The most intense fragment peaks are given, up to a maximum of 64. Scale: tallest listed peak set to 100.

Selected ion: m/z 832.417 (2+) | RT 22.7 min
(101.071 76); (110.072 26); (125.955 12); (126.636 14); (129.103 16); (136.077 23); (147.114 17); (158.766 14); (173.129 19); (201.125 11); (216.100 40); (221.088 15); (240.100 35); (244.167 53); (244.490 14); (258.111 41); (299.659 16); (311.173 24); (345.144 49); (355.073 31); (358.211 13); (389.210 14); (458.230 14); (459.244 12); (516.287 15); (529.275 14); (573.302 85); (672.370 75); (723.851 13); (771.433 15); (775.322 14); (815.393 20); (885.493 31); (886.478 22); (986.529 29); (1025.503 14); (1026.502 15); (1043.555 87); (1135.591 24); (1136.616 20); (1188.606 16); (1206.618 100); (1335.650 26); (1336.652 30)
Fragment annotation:
m/z 147.114: y1 +K
m/z 244.167: y2 +P
m/z 358.211: y3 +N
m/z 516.287: y5 +GT
m/z 573.302: y6 +G
m/z 672.370: y7 +V
m/z 771.433: y8 +V
m/z 885.493: y9 +N
m/z 986.529: y10 +T
m/z 1043.555: y11 +G
m/z 1206.618: y12 +Y
m/z 1335.650: y13 +E
m/z 201.125: b2 +IS
m/z 458.230: b4 +QE
m/z 129.103: y1-H2O
m/z 1188.606: y12-H2O
m/z 723.851: y14-NH3++
m/z 311.173: b3-H2O
m/z 173.129: a2
m/z 216.100: int. SQ
m/z 240.100: int. QE-H2O
m/z 258.111: int. QE
m/z 345.144: int. SQE
m/z 101.071: immonium Q
m/z 136.077: immonium Y
m/z 1336.652: y13 isotope
Proposed peptides:
* ISQEYGTNVVGGTNPK (prob. 99%)
Theoretical neutral mass: 1662.8213 Da
Explained intensity: 75%
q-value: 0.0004
Source protein: Succinate--CoA ligase [ADP-forming] subunit alpha, mitochondrial (LSC1, P53598)
Species: Saccharomyces cerevisiae
Order taken from the database: I1-S2, G12-T13

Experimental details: Sampled organism(s): Saccharomyces cerevisiae. Sample details: material: mitochondria; genotype: fmp40 deletion; method: Orbitrap Exploris 480, DDA positive mode. The digesting enzyme was trypsin. Fragmentation = HCD.